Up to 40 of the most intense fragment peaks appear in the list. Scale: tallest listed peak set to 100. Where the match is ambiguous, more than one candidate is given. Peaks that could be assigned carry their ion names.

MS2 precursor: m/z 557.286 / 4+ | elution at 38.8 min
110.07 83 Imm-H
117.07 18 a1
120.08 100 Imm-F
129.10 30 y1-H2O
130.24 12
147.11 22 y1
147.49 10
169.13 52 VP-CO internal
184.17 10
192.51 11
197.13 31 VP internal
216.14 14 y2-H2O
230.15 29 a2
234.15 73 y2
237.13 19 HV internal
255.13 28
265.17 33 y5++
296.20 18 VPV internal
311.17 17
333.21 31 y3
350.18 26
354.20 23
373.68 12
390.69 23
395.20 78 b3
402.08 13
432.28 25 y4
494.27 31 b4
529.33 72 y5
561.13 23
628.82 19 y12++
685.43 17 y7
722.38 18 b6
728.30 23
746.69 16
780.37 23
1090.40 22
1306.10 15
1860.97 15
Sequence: [Carbamidomethyl]-SLHVLDTFDGHFDGVPVVSK
Confidence in the match: tentative, 60%
Alternatives: SLH[Carbamidomethyl]VLDTFDGHFDGVPVVSK (doubtful, 10%); none of these (doubtful, 30%)

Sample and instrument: The proteins underwent trypsin digestion. The instrument was Q Exactive.